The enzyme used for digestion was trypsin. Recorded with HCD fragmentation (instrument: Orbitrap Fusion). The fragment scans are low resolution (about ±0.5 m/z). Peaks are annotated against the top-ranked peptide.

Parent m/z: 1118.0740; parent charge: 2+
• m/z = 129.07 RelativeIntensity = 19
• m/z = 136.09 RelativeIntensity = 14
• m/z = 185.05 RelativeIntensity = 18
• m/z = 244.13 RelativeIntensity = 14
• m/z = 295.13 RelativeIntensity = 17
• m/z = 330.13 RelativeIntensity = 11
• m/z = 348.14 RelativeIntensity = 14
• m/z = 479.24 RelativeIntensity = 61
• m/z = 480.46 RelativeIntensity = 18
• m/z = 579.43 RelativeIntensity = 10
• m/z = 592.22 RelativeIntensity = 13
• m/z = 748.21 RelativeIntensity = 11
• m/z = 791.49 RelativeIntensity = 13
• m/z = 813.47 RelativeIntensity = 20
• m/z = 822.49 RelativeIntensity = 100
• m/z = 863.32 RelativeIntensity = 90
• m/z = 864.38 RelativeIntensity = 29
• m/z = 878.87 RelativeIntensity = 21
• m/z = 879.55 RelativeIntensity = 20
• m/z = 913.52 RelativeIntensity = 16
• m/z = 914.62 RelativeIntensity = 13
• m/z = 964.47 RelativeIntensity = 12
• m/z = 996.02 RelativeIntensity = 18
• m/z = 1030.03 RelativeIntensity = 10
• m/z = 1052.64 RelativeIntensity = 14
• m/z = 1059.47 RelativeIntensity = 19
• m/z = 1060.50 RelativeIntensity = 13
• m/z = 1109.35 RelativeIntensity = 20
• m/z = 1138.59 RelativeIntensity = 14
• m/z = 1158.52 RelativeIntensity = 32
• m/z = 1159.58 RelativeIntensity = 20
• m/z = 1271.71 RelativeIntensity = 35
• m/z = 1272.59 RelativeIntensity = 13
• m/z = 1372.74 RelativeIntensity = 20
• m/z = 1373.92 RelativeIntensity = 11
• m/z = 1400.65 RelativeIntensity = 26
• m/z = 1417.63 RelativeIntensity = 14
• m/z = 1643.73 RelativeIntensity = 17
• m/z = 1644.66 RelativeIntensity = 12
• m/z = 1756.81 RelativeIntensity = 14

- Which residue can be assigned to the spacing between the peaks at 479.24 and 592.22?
  The difference is 112.98, which corresponds to leucine or isoleucine (L/I), residue mass 113.08.

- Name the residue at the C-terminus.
  That is leucine or isoleucine (L/I).

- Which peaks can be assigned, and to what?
  295.13	y2
479.24	y4
592.22	y5
964.47	y8
1372.74	y12
748.21	b6
863.32	b7
1059.47	b9
1158.52	b10
1271.71	b11
1400.65	b12
1643.73	b14
822.49	b14 2+
1756.81	b15
878.87	b15 2+
1052.64	b18 2+
129.07	a1
1109.35	parent-H2O 2+
136.09	immonium Y
864.38	b7 13C
1272.59	b11 13C
1373.92	y12 13C
1644.66	b14 13C

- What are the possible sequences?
  RFSPMEDPVVIEKDLPSYL
Confidence in the match: 99%

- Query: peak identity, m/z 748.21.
  At m/z 748.21 the ion is b6, which denotes the first 6 residues (RFSPME), charge 1+.